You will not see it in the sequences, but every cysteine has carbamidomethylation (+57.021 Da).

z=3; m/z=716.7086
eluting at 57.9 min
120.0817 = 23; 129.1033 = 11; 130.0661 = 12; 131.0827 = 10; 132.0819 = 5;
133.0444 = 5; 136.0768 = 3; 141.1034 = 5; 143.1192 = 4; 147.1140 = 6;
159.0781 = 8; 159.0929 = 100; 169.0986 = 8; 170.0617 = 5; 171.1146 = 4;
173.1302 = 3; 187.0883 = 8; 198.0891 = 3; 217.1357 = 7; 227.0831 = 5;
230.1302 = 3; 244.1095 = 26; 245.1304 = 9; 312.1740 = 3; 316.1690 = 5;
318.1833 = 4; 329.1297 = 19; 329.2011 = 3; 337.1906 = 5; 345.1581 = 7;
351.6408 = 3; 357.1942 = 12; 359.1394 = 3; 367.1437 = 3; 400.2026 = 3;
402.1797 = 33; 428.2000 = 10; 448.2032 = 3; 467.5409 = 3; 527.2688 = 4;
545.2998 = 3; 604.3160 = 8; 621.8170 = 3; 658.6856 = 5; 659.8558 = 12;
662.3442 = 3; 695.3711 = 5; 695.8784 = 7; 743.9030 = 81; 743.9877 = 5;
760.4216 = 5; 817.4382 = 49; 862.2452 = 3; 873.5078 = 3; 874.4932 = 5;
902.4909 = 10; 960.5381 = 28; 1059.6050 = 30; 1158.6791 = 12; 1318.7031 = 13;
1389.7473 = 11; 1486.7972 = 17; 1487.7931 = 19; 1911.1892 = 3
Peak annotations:
- 147.1140: y1 +K
- 604.3160: y5
- 760.4216: y6 +R
- 873.5078: y7 +L
- 960.5381: y8 +S
- 1059.6050: y9 +V
- 1158.6791: y10 +V
- 1318.7031: y11 +C
- 659.8558: y11^2
- 1389.7473: y12 +A
- 695.3711: y12^2
- 1486.7972: y13 +P
- 743.9030: y13^2
- 817.4382: y14^2 +F
- 902.4909: y16^2 +GI
- 159.0781: b2 +SA
- 345.1581: b3 +W
- 402.1797: b4 +G
- 129.1033: y1-H2O
- 245.1304: y4-H2O^2
- 131.0827: a2
- 141.1034: PA-CO internal
- 143.1192: GI-CO internal
- 169.0986: PA internal
- 171.1146: GI internal
- 244.1095: WG internal
- 316.1690: FPA internal
- 318.1833: GIF internal
- 329.1297: PAC internal
- 357.1942: WGI internal
- 359.1394: PCT internal
- 428.2000: PACV internal
- 527.2688: PACVV internal
- 120.0817: imm(F)
- 133.0444: imm(C(cam))
- 159.0929: imm(W)
- 695.8784: y12^2 iso1
- 1487.7931: y13 iso1
Rank 1: SAWGIFPACVVSLRPCTVK
P(correct): 99%
PTMs: only the fixed ones
Formula: C97H154N26O25S2
Theoretical neutral mass: 2147.1020 Da
Intensity explained: 85%
Organism: Trichoplusia ni
Precursor neutral mass: 2147.104 Da
Order not shown by the fragments: S1-A2, P15-V18

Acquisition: This sample is of Trichoplusia ni origin. Sample conditions: strain: High Five cells; material: purified recombinant human UBR4/KCMF1/CALM1 complex with copurified insect proteins; extract: HisTrap affinity and size-exclusion purification. Peptides were produced with trypsin as the protease. Instrument: Orbitrap Exploris 480; fragmentation: HCD.